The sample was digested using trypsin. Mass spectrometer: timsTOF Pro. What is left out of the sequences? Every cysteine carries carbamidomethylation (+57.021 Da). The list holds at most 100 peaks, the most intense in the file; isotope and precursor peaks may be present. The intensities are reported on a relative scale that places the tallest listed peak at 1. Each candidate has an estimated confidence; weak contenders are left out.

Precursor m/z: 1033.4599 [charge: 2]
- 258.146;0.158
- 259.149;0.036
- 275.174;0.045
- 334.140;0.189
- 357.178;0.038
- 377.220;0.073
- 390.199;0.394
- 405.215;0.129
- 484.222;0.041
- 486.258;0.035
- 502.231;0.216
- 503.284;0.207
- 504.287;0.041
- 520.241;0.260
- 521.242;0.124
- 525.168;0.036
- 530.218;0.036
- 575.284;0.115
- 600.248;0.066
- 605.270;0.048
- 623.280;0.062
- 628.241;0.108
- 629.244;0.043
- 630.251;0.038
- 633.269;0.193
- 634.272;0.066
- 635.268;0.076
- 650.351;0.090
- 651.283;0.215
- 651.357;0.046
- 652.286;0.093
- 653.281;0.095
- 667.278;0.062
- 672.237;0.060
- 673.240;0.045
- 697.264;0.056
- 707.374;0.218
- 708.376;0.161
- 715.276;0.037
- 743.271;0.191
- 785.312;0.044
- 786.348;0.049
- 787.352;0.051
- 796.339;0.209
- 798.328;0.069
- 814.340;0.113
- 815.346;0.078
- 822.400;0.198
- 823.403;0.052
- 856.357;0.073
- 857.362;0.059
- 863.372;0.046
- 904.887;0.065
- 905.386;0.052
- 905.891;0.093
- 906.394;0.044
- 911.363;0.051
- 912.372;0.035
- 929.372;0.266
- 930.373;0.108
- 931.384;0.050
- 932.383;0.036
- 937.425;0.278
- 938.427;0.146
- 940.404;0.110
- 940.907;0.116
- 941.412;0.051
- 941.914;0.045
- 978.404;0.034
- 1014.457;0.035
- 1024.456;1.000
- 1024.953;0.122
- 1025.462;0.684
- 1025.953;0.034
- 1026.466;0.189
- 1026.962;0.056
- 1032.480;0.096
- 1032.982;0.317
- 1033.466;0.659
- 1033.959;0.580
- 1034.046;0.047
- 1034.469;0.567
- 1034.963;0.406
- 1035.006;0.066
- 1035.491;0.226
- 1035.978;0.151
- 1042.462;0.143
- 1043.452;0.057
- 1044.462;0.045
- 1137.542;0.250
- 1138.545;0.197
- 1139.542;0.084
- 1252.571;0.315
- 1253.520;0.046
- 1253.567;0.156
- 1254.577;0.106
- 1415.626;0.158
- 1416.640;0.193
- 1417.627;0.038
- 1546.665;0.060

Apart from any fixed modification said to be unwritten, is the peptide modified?
Nope.

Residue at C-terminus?
Lysine, K.

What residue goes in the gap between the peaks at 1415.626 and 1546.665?
The residue matching the gap of 131.039 is methionine (M), residue mass 131.040.

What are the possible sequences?
SVAFDMYDISDDGFIDQK
Confidence: 0.99

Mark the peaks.
y2: 275.174
y3: 390.199
y4: 503.284
y5: 650.351
y6: 707.374
y7: 822.400
y8: 937.425
y9: 1024.456
y10: 1137.542
y11: 1252.571
y12: 1415.626
y13: 1546.665
y15^2+: 904.887
y16^2+: 940.404
b3: 258.146
b4: 405.215
b5: 520.241
b6: 651.283
b7: 814.340
b8: 929.372
b9: 1042.462
y4-NH3: 486.258
b5-H2O: 502.231
b6-H2O: 633.269
b7-H2O: 796.339
b8-H2O: 911.363
a4: 377.220
a7: 786.348
a9: 1014.457
internal-AFD: 334.140
internal-IDQ: 357.178
internal-DMYD: 525.168
b3 isotope: 259.149
y4 isotope: 504.287
b5 isotope: 521.242
b6-H2O isotope: 634.272
y5 isotope: 651.357
b6 isotope: 652.286
y6 isotope: 708.376
b7 isotope: 815.346
y7 isotope: 823.403
y15^2+ isotope: 905.386
y15^2+ 2nd isotope: 905.891
y15^2+ 3rd isotope: 906.394
b8-H2O isotope: 912.372
b8 isotope: 930.373
b8 2nd isotope: 931.384
b8 3rd isotope: 932.383
y8 isotope: 938.427
y16^2+ isotope: 940.907
y16^2+ 2nd isotope: 941.412
y16^2+ 3rd isotope: 941.914
y9 isotope: 1025.462
y9 2nd isotope: 1026.466
y10 isotope: 1138.545
y10 2nd isotope: 1139.542
y11 isotope: 1253.567
y11 2nd isotope: 1254.577
y12 isotope: 1416.640